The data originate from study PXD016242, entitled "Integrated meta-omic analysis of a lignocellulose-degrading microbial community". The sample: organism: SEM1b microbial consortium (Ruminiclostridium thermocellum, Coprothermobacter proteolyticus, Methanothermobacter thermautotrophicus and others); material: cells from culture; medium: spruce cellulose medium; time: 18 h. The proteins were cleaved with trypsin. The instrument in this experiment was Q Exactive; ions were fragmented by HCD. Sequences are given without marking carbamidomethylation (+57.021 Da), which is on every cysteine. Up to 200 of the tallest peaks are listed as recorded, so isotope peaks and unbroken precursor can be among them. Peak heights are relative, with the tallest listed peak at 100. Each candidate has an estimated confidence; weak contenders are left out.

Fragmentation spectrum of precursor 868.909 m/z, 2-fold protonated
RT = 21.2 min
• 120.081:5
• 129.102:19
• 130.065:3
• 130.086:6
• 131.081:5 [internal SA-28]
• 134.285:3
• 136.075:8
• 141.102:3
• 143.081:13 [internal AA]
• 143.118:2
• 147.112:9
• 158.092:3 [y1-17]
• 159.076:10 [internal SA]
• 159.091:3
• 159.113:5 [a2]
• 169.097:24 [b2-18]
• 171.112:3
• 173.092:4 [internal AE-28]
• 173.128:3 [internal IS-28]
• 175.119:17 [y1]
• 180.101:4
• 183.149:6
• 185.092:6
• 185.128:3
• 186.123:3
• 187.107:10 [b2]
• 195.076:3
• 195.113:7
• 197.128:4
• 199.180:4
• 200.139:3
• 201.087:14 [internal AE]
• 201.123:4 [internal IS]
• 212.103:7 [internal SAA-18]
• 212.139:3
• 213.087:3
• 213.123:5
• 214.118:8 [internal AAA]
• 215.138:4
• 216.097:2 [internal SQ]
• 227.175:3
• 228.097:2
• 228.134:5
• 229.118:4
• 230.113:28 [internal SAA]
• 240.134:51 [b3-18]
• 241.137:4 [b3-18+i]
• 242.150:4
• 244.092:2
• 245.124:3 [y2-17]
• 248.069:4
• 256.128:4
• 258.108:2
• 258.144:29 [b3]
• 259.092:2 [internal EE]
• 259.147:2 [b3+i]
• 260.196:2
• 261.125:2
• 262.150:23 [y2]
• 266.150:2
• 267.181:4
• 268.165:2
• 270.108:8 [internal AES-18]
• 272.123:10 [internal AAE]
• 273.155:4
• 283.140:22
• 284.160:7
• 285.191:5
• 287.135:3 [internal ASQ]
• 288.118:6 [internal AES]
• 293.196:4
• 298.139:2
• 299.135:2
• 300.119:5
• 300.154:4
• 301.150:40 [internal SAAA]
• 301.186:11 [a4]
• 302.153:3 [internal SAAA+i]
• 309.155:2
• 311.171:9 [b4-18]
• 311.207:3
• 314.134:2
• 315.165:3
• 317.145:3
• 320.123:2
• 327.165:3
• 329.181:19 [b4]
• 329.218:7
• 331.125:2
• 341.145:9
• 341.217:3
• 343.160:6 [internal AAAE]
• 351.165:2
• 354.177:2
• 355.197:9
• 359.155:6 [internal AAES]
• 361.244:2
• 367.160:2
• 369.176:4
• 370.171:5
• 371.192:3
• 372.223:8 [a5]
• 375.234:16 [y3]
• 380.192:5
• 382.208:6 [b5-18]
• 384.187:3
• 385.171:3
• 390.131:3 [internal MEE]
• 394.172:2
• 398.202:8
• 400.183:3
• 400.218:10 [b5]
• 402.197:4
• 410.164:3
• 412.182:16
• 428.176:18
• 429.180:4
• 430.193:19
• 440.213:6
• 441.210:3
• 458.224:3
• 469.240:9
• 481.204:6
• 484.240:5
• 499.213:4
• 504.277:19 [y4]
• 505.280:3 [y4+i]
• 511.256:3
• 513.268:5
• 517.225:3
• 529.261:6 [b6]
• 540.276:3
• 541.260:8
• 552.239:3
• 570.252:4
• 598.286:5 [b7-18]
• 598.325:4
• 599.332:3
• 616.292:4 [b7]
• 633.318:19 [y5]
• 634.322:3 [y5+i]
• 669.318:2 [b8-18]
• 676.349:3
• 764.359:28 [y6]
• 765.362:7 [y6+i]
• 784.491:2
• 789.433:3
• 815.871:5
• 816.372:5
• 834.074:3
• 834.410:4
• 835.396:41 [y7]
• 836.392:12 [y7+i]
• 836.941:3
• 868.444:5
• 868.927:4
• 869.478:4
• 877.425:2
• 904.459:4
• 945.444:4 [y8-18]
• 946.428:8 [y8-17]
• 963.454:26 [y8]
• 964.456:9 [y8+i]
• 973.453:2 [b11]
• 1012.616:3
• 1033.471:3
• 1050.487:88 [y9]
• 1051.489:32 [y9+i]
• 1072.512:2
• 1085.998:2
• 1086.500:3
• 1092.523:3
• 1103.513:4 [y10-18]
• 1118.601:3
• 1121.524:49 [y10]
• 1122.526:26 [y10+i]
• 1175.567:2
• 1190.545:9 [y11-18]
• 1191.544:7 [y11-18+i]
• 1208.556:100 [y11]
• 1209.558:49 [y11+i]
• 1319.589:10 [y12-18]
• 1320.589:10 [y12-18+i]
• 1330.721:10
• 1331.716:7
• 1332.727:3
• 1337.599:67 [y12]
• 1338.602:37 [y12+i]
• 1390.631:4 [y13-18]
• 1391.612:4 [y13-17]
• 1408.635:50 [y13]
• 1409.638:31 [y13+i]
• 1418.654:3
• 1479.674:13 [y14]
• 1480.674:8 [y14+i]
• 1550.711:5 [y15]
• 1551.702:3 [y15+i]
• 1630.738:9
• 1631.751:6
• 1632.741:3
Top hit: VSAAAESASQAMEEISR, 99%
Modified residues: none; Molecular formula: C69H117N21O29S; Calculated monoisotopic mass: 1735.8047 Da; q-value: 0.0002